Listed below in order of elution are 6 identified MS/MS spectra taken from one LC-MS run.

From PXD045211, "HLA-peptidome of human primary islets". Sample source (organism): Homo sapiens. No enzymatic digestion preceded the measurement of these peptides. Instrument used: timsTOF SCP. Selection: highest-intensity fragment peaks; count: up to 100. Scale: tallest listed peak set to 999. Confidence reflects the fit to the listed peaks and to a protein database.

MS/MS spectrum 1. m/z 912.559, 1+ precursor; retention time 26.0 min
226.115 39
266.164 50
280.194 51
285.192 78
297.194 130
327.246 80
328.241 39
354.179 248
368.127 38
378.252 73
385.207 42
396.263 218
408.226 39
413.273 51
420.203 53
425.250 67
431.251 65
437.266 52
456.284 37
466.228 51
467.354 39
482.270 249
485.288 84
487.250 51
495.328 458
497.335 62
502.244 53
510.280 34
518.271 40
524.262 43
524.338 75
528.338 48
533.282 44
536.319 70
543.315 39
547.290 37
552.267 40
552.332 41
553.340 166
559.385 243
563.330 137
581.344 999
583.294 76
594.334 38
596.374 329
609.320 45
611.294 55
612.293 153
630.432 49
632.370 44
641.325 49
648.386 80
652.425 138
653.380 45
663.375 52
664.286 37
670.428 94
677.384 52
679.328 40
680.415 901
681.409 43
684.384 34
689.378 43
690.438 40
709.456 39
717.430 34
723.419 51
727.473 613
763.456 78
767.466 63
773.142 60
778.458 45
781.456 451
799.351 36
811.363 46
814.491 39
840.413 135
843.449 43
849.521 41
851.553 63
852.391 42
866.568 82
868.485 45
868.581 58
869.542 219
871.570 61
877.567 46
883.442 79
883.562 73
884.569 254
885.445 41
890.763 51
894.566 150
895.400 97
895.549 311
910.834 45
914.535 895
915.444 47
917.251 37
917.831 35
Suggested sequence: GQPAKVVTI
ID confidence: 0.99
From protein: Chromodomain-helicase-DNA-binding protein 8 (CHD8, Q9HCK8)
Residues: 332-340
Observed mass: 911.552 Da
Order taken from the database: G1-Q2
Fragment matches:
int PAK 297.194
int KVV 327.246
b_4 354.179
int PAKV 396.263
y_4-H2O 413.273
int QPAK 425.250
b_5 482.270
int PAKVV 495.328
y_5 559.385
b_6-H2O 563.330
b_6 581.344
int PAKVVT 596.374
y_6 630.432
a_7 652.425
b_7-NH3 663.375
b_7 680.415
b_7 13C 681.409
y_7-H2O 709.456
y_7 727.473
b_8-H2O 763.456
b_8 781.456

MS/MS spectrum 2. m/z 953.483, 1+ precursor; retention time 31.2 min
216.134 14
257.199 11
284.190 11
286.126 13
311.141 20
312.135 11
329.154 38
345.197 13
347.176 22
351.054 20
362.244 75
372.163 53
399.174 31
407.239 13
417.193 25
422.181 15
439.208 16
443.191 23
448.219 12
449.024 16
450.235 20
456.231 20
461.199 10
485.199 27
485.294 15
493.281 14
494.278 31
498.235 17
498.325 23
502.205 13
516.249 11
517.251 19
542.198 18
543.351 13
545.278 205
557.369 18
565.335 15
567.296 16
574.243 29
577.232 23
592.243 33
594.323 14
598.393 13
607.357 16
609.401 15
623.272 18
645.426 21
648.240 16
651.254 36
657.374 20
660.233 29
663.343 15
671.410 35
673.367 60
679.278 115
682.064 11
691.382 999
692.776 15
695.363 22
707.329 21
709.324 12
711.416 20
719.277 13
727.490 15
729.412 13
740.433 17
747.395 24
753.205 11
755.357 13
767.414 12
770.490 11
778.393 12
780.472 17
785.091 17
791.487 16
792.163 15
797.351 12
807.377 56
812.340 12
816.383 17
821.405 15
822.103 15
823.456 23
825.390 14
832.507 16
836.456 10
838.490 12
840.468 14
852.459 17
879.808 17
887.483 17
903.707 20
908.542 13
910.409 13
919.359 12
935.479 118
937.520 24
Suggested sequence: FDPTMSKK
ID confidence: 0.99
From protein: Eukaryotic translation initiation factor 2 subunit 2 (EIF2S2, P20042)
Residues: 8-15
Observed mass: 952.476 Da
Order taken from the database: F1-D2
Fragment matches:
int SK 216.134
y_2-H2O 257.199
int MSK 347.176
y_3 362.244
b_4-H2O 443.191
int TMSK 448.219
b_4 461.199
y_4 493.281
int PTMSK 545.278
b_5-H2O 574.243
b_5 592.243
y_5 594.323
y_6-H2O 673.367
b_6 679.278
y_6 691.382
b_7 807.377
precursor-H2O 935.479

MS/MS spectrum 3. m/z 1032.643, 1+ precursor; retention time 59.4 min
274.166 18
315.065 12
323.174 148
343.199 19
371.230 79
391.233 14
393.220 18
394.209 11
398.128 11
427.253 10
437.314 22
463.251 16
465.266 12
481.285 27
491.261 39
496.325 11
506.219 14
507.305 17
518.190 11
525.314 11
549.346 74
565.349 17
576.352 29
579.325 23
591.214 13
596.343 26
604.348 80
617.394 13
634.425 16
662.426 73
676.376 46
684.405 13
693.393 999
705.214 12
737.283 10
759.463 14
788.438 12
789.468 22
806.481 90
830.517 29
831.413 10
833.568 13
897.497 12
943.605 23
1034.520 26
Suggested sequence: LLLPPQPALA
ID confidence: 0.99
From protein: Angiotensin-converting enzyme (ACE, P12821)
Residues: 20-29
Observed mass: 1031.636 Da
Order taken from the database: P5-Q6, P7-A8
Fragment matches:
int PPQ 323.174
y_4 371.230
int PQPA 394.209
b_4 437.314
int PPQPA 491.261
y_6 596.343
int PPQPAL 604.348
a_6 634.425
b_6 662.426
y_7-NH3 676.376
y_7 693.393
y_8 806.481
b_8 830.517
b_9 943.605

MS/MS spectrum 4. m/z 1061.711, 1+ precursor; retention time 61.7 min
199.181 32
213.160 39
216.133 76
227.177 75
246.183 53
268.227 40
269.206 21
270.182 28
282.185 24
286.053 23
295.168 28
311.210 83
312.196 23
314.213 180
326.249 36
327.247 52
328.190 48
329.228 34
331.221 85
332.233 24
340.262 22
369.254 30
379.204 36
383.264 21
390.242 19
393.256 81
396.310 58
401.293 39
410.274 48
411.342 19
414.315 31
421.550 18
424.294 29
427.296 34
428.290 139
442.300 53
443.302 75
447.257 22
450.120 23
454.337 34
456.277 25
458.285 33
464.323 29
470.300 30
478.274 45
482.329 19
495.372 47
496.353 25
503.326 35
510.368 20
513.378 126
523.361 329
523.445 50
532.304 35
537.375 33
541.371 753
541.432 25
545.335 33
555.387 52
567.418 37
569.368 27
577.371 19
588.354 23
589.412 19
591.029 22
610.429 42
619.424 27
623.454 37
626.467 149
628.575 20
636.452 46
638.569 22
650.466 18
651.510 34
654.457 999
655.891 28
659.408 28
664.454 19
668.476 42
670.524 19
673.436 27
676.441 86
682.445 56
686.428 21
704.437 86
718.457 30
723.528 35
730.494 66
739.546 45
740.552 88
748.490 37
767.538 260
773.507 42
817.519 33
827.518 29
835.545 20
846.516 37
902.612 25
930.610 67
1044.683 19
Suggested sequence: LLSKVLIYL
ID confidence: 0.99
From protein: TATA-binding protein-associated factor 172 (BTAF1, O14981)
Residues: 43-51
Observed mass: 1060.704 Da
Order taken from the database: none
Fragment matches:
a_2 199.181
int VL 213.160
int SK 216.133
b_2 227.177
y_2 295.168
b_3 314.213
int VLI 326.249
y_3-H2O 390.242
a_4 414.315
b_4-H2O 424.294
int LSKV 428.290
b_4 442.300
int KVLI 454.337
y_4-H2O 503.326
a_5 513.378
b_5-H2O 523.361
b_5 541.371
a_6 626.467
b_6-H2O 636.452
b_6 654.457
a_7 739.546
y_6 748.490
b_7 767.538
y_7-H2O 817.519
y_7 835.545
a_8 902.612
b_8 930.610
precursor-NH3 1044.683

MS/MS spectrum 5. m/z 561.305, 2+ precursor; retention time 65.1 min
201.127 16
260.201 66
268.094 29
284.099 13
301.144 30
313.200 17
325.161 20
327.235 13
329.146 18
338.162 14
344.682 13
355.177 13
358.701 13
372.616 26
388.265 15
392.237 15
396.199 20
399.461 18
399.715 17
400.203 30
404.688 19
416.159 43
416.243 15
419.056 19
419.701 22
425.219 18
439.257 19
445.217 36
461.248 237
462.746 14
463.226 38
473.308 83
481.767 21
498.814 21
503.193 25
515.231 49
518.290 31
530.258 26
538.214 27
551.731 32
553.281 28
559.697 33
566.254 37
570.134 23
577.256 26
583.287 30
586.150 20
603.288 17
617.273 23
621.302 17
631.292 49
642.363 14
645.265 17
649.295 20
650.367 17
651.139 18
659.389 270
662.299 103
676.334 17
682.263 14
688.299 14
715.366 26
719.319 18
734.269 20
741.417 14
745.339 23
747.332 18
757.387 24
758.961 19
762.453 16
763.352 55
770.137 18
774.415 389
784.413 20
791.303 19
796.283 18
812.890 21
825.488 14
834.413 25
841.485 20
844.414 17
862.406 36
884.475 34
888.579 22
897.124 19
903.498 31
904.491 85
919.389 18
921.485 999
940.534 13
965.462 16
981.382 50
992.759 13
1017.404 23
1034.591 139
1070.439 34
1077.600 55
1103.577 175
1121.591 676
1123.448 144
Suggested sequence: SLFDWNVKL
ID confidence: 0.99
From protein: Ubiquitin-conjugating enzyme E2Q-like protein 1 (UBE2QL1, A1L167)
Residues: 23-31
Observed mass: 1120.595 Da
Order taken from the database: K8-L9
Fragment matches:
b_2 201.127
y_2 260.201
int WNV 400.203
int DWN 416.159
b_4-H2O 445.217
y_7++ 461.248
b_4 463.226
y_4 473.308
int DWNV 515.231
a_5 621.302
b_5-H2O 631.292
y_5-NH3 642.363
b_5 649.295
y_5 659.389
b_6-H2O 745.339
y_6-NH3 757.387
b_6 763.352
y_6 774.415
a_7 834.413
b_7-H2O 844.414
b_7 862.406
y_7-H2O 903.498
y_7-NH3 904.491
y_7 921.485
y_8 1034.591
precursor 1121.591

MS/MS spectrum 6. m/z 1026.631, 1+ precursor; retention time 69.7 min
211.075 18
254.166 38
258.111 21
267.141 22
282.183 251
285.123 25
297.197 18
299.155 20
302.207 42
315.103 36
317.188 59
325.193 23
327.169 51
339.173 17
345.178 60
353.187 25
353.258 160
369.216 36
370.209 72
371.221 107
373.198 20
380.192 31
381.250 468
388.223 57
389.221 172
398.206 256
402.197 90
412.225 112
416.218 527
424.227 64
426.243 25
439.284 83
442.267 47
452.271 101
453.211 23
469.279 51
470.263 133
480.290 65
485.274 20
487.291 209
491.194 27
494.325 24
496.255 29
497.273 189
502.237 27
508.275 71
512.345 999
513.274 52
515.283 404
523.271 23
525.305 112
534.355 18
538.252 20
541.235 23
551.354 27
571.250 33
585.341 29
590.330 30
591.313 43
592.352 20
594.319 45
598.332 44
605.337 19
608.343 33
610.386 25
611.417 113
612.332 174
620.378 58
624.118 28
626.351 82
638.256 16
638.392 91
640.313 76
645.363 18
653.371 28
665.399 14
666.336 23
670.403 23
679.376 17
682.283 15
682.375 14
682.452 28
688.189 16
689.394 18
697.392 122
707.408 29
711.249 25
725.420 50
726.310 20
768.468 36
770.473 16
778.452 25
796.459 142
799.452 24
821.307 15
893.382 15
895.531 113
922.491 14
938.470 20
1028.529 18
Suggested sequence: SGSLAVPLAVL
ID confidence: 0.99
From protein: Thioredoxin-related transmembrane protein 1 (TMX1, Q9H3N1)
Residues: 4-14
Observed mass: 1025.624 Da
Order taken from the database: S1-L4
Fragment matches:
int PLA 282.183
y_3 302.207
a_4 317.188
b_4 345.178
int LAVP 381.250
a_5 388.223
b_5-H2O 398.206
b_5 416.218
a_6 487.291
b_6-H2O 497.273
y_5 512.345
b_6 515.283
b_7-H2O 594.319
y_6 611.417
b_7 612.332
y_7 682.452
b_8-H2O 707.408
b_8 725.420
a_9 768.468
b_9-H2O 778.452
b_9 796.459
b_10 895.531